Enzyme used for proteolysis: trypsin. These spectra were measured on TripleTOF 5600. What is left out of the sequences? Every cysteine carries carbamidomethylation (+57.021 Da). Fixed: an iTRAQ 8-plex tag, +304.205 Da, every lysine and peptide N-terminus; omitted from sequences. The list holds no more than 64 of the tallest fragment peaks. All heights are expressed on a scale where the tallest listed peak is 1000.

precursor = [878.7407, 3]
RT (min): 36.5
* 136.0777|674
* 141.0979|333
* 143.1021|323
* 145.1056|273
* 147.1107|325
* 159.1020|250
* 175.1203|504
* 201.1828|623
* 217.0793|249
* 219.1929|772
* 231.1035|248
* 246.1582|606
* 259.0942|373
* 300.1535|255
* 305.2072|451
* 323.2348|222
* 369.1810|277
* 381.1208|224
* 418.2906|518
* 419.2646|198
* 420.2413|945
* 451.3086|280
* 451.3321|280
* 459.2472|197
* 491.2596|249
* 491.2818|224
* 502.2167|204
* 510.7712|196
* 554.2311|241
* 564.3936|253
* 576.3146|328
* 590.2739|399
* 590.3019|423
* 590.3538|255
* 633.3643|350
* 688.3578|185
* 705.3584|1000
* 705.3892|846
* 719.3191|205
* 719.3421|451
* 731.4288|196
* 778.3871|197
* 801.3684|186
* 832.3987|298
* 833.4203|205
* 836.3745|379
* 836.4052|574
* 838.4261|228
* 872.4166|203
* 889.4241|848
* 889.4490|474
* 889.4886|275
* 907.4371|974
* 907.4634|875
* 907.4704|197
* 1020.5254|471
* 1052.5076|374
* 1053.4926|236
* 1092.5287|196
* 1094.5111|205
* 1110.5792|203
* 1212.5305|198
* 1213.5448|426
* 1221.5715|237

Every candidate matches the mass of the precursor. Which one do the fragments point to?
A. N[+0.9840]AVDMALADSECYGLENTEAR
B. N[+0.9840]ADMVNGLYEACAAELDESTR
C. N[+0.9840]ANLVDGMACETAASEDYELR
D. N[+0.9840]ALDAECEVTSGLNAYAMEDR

Option A, N[+0.9840]AVDMALADSECYGLENTEAR.

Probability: 99%
Fragment assignments: {"y1": 175.12, "y2": 246.16, "y5": 590.30, "y6": 719.34, "y8": 889.45, "y9": 1052.51, "y10": 1212.53, "b1": 420.24, "b2": 491.28, "b3": 590.35, "b4": 705.36, "b5": 836.41, "b6": 907.44, "b7": 1020.53, "y8-17": 872.42, "b4-17": 688.36, "Imm-Y": 136.08}